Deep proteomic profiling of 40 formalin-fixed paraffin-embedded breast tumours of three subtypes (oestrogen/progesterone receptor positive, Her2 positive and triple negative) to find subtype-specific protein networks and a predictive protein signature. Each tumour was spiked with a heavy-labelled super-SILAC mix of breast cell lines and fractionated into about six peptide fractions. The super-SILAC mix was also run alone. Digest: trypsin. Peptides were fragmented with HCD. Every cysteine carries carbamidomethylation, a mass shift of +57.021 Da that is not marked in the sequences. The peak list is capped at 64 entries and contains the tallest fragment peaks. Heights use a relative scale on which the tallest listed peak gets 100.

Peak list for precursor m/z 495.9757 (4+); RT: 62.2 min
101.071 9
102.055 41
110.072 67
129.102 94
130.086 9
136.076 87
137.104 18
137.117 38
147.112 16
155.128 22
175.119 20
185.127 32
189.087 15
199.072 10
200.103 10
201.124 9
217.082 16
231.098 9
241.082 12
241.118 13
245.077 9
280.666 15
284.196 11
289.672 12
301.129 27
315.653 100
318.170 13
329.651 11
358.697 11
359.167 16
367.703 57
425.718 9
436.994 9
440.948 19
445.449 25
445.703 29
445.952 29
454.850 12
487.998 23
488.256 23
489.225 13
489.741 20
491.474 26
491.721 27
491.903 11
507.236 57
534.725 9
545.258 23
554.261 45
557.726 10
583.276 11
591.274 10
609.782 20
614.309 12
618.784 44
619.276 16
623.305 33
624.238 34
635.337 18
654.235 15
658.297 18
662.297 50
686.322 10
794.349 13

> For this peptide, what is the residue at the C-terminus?
That is arginine (R).

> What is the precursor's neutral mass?
Take the m/z, subtract 1.00728, multiply what remains by 4, and you get 1979.874 Da.

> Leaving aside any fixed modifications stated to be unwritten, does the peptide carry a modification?
No, nothing to report.

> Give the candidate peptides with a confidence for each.
HKDGGYSEEEDVKTCAR
Probability: 98%

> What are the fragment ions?
immonium E 102.055, immonium H 110.072, immonium Y 136.076, y1 175.119, internal-SE-28 189.087, internal-SE-18 199.072, internal-SE 217.082, internal-ED 245.077, y5^2 318.170, b6^2 329.651, y6-18^2 358.697, y6^2 367.703, y4-18 489.225, y8^2 489.741, precursor-18^4 491.474, precursor-17^4 491.721, y4 507.236, y9-18^2 545.258, y9^2 554.261, b10-18^2 557.726, y10-18^2 609.782, y10^2 618.784, b11^2 624.238, y5 635.337, b6 658.297, y11^2 662.297

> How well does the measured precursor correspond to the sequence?
theoretical_mz=495.9734; error=+4.7 ppm.

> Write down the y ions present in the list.
y1, y4, y5, y6, y8, y9, y10 and y11.

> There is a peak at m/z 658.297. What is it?
The identity of the m/z 658.297 peak is b6: the first 6 residues (HKDGGY), charge 1+.